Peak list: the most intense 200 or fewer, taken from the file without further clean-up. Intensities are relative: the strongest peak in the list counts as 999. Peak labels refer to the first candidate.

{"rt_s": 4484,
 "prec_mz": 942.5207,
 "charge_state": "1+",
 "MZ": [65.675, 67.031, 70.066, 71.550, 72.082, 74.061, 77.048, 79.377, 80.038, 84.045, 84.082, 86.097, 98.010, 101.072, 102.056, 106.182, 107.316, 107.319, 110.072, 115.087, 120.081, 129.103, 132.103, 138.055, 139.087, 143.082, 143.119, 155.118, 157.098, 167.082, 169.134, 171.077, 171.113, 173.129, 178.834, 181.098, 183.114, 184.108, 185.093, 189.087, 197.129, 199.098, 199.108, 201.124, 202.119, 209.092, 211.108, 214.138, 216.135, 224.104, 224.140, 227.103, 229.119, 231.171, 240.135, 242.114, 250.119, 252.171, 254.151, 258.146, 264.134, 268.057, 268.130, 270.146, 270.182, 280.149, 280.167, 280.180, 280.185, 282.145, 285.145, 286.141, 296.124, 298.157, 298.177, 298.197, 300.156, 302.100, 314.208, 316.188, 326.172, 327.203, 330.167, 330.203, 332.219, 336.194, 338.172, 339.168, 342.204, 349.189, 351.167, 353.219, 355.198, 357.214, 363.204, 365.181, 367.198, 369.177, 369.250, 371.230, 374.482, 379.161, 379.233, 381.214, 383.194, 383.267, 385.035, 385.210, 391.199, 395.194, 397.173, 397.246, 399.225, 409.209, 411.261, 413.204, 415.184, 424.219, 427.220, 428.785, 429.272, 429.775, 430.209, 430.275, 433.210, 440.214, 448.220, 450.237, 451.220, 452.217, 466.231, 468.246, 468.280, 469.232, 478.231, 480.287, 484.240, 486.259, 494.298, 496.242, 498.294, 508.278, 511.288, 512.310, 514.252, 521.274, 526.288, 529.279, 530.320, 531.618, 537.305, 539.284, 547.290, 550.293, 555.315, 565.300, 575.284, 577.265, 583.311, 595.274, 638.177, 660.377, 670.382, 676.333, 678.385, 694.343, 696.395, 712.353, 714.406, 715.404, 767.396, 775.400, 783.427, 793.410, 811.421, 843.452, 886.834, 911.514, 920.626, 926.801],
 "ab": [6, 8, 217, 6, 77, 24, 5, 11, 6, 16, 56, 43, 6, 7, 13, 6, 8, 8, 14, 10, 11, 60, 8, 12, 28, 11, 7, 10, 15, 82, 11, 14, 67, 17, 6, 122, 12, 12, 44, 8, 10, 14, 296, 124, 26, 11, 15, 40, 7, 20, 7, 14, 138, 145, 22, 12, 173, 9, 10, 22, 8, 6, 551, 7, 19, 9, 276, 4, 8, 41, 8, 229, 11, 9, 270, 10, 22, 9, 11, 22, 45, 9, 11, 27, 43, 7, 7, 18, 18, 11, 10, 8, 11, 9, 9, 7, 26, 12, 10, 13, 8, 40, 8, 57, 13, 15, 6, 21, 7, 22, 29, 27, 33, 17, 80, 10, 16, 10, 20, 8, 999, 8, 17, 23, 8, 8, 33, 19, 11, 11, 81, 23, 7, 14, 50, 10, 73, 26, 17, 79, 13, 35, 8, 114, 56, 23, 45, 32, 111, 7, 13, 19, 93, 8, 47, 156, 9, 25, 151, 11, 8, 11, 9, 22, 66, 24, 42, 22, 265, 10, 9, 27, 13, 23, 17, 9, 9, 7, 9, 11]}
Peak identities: 132.103 (y1), 231.171 (y2), 332.219 (y3), 429.272 (y4), 530.320 (y5), 714.406 (y7), 843.452 (y8), 229.119 (b2), 326.172 (b3), 413.204 (b4), 514.252 (b5), 712.353 (b7), 811.421 (b8), 314.208 (y3-H2O), 411.261 (y4-H2O), 512.310 (y5-H2O), 696.395 (y7-H2O), 395.194 (b4-H2O), 496.242 (b5-H2O), 694.343 (b7-H2O), 793.410 (b8-H2O), 201.124 (a2), 298.177 (a3), 385.210 (a4), 486.259 (a5), 783.427 (a8), 157.098 (int PS-CO), 167.082 (int PS-H2O), 171.077 (int ST-H2O), 171.113 (int TP-CO), 181.098 (int TP-H2O), 185.093 (int PS), 189.087 (int ST), 199.108 (int TP), 209.092 (int EP-H2O), 227.103 (int EP), 268.130 (int PST-H2O), 282.145 (int TPT-H2O), 286.141 (int PST), 300.156 (int TPT), 383.194 (int PSTP), 399.225 (int TPTV), 415.184 (int EPST), 484.240 (int PSTPT), 583.311 (int PSTPTV), 70.066 (imm(P)), 72.082 (imm(V)), 74.061 (imm(T)), 84.045 (imm(E-H2O)), 86.097 (imm(L/I)), 102.056 (imm(E)), 430.275 (y4 iso1), 715.404 (y7 iso1)
Peptide matches:
- VEPSTPTVL (99%)
Formula: C42H71N9O15
Theoretical neutral mass: 941.5070 Da
Share of listed intensity explained: 65%
Bonds covered: 8 of 8
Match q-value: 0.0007
Protein match: Nuclear receptor corepressor 2 (NCOR2, Q9Y618)
Position in protein: 1887-1895
Protein's organism: Homo sapiens
Measured neutral mass: 941.513 Da

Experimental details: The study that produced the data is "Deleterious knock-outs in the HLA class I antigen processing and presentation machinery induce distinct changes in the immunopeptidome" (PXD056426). The sample material stems from Homo sapiens. The sample: strain: HAP1; material: cultured cells; extract: HLA class I immunopeptides (W6/32 immunoprecipitation). Protease digestion: not performed. The measurements used Q Exactive HF as the mass spectrometer and HCD for fragmentation.